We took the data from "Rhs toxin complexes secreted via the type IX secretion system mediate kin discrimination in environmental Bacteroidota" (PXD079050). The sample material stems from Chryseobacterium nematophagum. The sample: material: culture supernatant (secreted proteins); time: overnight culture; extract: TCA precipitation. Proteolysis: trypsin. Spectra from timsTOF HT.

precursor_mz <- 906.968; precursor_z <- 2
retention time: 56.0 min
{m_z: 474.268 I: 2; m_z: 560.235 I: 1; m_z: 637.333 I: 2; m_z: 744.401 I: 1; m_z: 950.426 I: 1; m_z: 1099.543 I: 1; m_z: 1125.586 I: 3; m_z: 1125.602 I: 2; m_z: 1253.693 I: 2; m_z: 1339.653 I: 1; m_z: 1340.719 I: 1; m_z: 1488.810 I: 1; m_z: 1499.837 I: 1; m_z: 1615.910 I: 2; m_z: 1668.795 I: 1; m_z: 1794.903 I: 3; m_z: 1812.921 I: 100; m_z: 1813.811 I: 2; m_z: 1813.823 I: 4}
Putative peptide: (-17.03)-QVDFSKFDLIYAGAQK, strong
Chemical formula: C85H125N19O25
Monoisotopic mass: 1811.9094 Da
Species: Chryseobacterium nematophagum
Fragment ions: y_5+ at 474.268 | y_6+ at 637.333 | y_10+ at 1125.586 | y_11+ at 1253.693 | y_12+ at 1340.719 | y_13++ at 744.401 | b_5+ at 560.235 | b_8+ at 950.426 | b_11+ at 1339.653 | precursor+ at 1812.921